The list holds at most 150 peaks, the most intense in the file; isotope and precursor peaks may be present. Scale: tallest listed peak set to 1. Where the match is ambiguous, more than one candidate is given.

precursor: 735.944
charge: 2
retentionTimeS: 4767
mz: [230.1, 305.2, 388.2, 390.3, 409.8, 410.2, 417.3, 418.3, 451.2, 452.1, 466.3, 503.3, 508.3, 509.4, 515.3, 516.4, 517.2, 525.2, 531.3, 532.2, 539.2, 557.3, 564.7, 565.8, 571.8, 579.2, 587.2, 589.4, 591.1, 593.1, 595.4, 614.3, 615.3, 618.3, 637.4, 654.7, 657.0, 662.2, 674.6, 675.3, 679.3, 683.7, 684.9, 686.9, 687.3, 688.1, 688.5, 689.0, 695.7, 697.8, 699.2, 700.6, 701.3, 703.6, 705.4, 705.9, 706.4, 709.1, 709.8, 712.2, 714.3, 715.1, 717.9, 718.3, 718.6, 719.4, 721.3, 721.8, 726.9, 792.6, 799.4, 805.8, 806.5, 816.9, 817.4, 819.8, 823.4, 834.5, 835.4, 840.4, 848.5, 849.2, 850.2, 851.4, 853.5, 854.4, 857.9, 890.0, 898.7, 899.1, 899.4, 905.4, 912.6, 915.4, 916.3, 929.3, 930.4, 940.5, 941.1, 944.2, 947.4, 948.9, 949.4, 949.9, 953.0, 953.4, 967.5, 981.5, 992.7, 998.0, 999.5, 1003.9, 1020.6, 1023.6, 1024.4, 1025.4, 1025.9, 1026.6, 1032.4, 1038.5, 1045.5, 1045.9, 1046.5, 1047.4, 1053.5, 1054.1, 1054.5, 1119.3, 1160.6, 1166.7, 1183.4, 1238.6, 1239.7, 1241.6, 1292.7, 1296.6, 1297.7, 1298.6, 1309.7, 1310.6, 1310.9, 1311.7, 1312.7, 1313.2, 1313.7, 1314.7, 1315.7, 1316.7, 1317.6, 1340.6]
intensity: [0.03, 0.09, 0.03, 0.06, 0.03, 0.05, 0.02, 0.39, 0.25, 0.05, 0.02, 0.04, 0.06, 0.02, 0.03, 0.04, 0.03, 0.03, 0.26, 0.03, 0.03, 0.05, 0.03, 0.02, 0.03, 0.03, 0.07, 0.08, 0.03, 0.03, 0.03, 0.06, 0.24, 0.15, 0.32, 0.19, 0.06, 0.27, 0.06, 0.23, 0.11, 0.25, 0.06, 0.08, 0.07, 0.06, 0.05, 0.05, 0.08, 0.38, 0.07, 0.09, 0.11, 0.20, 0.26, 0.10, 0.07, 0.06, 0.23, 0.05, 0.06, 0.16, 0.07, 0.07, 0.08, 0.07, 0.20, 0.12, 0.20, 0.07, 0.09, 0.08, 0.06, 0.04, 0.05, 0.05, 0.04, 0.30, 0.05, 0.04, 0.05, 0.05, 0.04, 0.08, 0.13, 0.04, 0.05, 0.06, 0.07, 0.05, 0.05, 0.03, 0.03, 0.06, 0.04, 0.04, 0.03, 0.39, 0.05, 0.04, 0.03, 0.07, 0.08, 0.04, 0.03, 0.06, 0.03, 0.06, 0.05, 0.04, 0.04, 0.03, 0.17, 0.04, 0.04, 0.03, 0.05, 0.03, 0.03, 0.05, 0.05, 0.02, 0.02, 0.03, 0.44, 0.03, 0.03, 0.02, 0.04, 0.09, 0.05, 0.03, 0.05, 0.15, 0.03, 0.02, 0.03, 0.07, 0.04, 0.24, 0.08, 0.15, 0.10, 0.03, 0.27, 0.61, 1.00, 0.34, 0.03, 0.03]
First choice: (tmtpro)-LLSSEWK(tmtpro)
Posterior probability: 99%
PTMs: a TMTpro tag on the N-terminus and a TMTpro tag on K7
Formula: C56[13C]14H113N11[15N]4O18
Intensity explained: 24%
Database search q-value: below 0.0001
From protein: Uncharacterized protein (KY5_4213, A0A291QBZ8)
Observed mass: 1469.873 Da
Ion assignments: a1+ (390.3), b1+ (418.3), y1+ (451.2), y1+ isotope (452.1), b2+ (531.3), b2+ isotope (532.2), b3+ (618.3), y2+ (637.4), b4+ (705.4), parent-H2O++ (726.9), b5+ (834.5), y4+ (853.5), y4+ isotope (854.4), y5+ (940.5), b6+ (1020.6), y6+ (1053.5)

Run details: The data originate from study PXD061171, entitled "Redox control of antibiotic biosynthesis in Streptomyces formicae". Species of origin: Streptomyces formicae. Sample details: material: whole-cell biomass; medium: SFM agar; time: 5 days growth. Digestion was done with trypsin. How were the spectra acquired? On Orbitrap Eclipse, using CID. Fragment tolerance: 0.5 m/z.